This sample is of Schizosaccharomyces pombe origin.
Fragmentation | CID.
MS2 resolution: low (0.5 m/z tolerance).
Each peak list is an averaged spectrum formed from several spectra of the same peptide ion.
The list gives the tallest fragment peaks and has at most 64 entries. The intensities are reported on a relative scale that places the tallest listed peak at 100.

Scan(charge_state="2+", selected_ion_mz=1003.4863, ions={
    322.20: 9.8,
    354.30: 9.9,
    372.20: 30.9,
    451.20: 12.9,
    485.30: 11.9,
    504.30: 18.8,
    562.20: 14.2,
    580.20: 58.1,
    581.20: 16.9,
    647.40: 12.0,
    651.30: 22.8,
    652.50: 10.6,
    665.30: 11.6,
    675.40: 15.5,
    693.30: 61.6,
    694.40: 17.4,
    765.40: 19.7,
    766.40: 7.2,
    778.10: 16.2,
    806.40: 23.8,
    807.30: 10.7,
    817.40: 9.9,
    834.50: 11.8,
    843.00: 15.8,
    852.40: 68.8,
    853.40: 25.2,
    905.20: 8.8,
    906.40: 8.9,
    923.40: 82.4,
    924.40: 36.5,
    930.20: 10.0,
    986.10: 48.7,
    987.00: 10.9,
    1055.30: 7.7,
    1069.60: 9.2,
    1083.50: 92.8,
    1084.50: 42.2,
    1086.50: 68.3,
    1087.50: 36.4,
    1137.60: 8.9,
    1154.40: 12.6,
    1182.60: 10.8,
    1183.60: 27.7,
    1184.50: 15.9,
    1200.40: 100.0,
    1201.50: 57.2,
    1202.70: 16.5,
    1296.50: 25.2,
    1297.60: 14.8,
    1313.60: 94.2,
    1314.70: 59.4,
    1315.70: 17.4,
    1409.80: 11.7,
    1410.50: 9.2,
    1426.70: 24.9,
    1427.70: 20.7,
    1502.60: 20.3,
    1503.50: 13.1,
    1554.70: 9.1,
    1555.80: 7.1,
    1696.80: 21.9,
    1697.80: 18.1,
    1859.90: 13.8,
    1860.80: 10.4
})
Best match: Q(-17.03)PIEEILNYASNFGHYK, 0.99
Calculated mass: 2004.9581 Da
Share of listed intensity explained: 80%
Cleavages seen: 13 of 16
Protein's organism: Schizosaccharomyces pombe
Residues the ladder does not order: Q1-I3, G14-H15
Annotated peaks:
mz,ion
322.20,b3
451.20,b4
504.30,y4
562.20,b5-H2O
580.20,b5
581.20,b5 isotope
651.30,y5
665.30,a6
675.40,b6-H2O
693.30,b6
694.40,b6 isotope
765.40,y6
766.40,y6 isotope
806.40,b7
807.30,b7 isotope
843.00,y14++
852.40,y7
853.40,y7 isotope
906.40,y8-NH3
923.40,y8
924.40,y8 isotope
1083.50,b9
1084.50,b9 isotope
1086.50,y9
1087.50,y9 isotope
1137.60,b10-NH3
1154.40,b10
1182.60,y10-H2O
1200.40,y10
1201.50,y10 isotope
1296.50,y11-NH3
1297.60,y11-NH3 isotope
1313.60,y11
1314.70,y11 isotope
1426.70,y12
1427.70,y12 isotope
1502.60,b13
1503.50,b13 isotope
1696.80,b15
1697.80,b15 isotope
1859.90,b16
1860.80,b16 isotope